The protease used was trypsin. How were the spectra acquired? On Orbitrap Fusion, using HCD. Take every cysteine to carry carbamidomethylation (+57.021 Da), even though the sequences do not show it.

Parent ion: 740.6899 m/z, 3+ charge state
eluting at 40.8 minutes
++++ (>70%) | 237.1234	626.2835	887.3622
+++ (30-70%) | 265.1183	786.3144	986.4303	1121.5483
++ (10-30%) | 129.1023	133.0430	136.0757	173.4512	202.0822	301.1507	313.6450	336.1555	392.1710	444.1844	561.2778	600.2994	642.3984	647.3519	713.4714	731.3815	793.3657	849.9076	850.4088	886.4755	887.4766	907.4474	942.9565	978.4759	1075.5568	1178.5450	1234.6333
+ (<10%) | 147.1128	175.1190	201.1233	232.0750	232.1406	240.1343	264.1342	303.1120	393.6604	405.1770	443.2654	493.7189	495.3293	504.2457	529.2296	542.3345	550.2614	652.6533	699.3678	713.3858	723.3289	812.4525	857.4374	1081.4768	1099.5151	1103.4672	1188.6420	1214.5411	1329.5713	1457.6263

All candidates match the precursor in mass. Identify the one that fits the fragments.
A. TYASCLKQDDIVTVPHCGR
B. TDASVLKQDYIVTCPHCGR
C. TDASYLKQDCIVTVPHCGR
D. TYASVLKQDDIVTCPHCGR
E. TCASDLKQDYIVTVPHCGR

D. b and y ions matched: 10 for A, 18 for B, 8 for C, 26 for D and 7 for E.

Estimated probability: 0.99
Peak assignments: 133.0430 (imm C(cam)); 136.0757 (imm Y); 175.1190 (y1); 201.1233 (int. VT); 232.1406 (y2); 237.1234 (a2); 265.1183 (b2); 313.6450 (y5(2+)); 336.1555 (b3); 392.1710 (y3); 393.6604 (y6(2+)); 405.1770 (b4-H2O); 444.1844 (y7(2+)); 493.7189 (y8(2+)); 504.2457 (b5-H2O); 529.2296 (y4); 550.2614 (y9(2+)); 561.2778 (b10(2+)); 626.2835 (y5); 652.6533 (y17(3+)); 786.3144 (y6); 793.3657 (y13(2+)); 849.9076 (y14(2+)); 850.4088 (y14(2+) isotope); 887.3622 (y7); 942.9565 (y16(2+)); 978.4759 (y17(2+)); 986.4303 (y8); 1099.5151 (y9); 1121.5483 (b10); 1214.5411 (y10); 1234.6333 (b11); 1329.5713 (y11); 1457.6263 (y12)